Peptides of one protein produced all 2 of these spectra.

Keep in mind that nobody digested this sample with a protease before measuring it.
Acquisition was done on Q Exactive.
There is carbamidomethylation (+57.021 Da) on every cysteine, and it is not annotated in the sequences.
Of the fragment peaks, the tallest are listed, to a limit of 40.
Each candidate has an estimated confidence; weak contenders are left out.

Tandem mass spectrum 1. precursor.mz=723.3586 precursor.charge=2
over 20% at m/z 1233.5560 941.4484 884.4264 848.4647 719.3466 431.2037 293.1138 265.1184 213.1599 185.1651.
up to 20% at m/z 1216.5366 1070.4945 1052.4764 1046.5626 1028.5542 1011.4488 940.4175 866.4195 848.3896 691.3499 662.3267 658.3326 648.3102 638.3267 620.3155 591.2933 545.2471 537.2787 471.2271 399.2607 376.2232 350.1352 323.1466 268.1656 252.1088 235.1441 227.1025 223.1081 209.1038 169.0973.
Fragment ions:
223.11: y2 +FG
431.20: y4 +HA
545.25: y5 +N
658.33: y6 +L
884.43: y8 +PE
941.45: y9 +G
471.23: y9^2
1070.49: y10 +E
1233.56: y11 +Y
213.16: b2 +IV
376.22: b3 +Y
866.42: y8-18
1052.48: y10-18
1216.54: y11-17
185.17: a2
209.10: internal HA
227.10: internal PE
252.11: internal NH
265.12: internal YE-28
293.11: internal YE
323.15: internal NHA
350.14: internal YEG
591.29: internal PELNH
662.33: internal PELNHA
Best hit: IVYEGPELNHAFG
Chance of being right: 0.99

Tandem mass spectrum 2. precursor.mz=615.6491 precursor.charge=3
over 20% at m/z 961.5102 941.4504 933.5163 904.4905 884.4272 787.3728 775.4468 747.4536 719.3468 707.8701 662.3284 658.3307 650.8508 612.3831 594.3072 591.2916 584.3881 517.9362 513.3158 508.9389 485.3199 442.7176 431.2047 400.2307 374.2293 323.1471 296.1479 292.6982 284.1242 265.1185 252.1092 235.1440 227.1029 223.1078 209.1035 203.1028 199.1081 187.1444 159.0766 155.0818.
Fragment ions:
223.11: y2 +FG
431.20: y4 +HA
658.33: y6 +LN
787.37: y7 +E
884.43: y8 +P
442.72: y8^2
941.45: y9 +G
400.23: b3 +DRK
513.32: b4 +I
612.38: b5 +V
775.45: b6 +Y
904.49: b7 +E
961.51: b8 +G
594.31: b10^2 +PE
650.85: b11^2 +L
707.87: b12^2 +N
485.32: a4
584.39: a5
747.45: a6
933.52: a8
155.08: internal GP
199.11: internal PE-28
209.10: internal HA
227.10: internal PE
252.11: internal NH
284.12: internal EGP
323.15: internal NHA
591.29: internal PELNH
662.33: internal PELNHA
Best hit: DRKIVYEGPELNHAFG
Chance of being right: 0.99

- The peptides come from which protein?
  Prolow-density lipoprotein receptor-related protein 1 (Lrp1, Q91ZX7, Mus musculus).